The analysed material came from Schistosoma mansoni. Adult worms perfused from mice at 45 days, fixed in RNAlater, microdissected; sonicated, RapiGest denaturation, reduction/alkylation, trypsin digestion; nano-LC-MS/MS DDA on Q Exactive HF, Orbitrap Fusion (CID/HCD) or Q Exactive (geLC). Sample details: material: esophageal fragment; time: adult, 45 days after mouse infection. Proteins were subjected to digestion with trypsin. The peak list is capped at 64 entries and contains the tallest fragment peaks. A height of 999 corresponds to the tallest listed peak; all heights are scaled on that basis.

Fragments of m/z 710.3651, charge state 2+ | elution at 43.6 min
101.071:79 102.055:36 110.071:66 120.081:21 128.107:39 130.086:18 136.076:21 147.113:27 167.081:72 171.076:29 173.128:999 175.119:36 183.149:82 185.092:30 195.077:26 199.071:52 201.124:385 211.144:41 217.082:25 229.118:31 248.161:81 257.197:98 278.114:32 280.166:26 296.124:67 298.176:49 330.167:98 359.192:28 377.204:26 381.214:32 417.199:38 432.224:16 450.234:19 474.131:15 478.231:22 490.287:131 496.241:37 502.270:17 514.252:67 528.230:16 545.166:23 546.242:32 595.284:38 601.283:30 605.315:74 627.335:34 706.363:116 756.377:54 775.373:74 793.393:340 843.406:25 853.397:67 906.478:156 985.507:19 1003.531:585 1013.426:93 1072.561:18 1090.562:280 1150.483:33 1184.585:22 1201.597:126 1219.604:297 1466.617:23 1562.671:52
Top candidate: TVESPLSTDLETK
Confidence in the match: 0.99
Competing matches: none in contention
Calculated monoisotopic mass: 1418.7141 Da; Source protein: Large ribosomal subunit protein eL6 (A0A5K4FBP0); Protein's organism: Schistosoma mansoni; Residues the ladder does not order: T1-V2
Assigned peaks: 102.06 (Imm-E); 130.09 (y1-NH3); 147.11 (y1); 167.08 (SP-H2O internal); 173.13 (a2); 183.15 (PL-CO internal); 185.09 (SP internal); 199.07 (ES-H2O internal); 201.12 (b2); 211.14 (PL internal); 217.08 (ES internal); 229.12 (VE internal); 248.16 (y2); 280.17 (SPL-H2O internal); 298.18 (SPL internal); 330.17 (b3); 359.19 (y3-H2O); 377.20 (y3); 417.20 (b4); 490.29 (y4); 496.24 (b5-H2O); 502.27 (y9^2); 514.25 (b5); 605.32 (y5); 627.34 (b6); 706.36 (y6); 793.39 (y7); 906.48 (y8); 1003.53 (y9); 1072.56 (y10-H2O); 1090.56 (y10); 1201.60 (y11-H2O); 1219.60 (y11)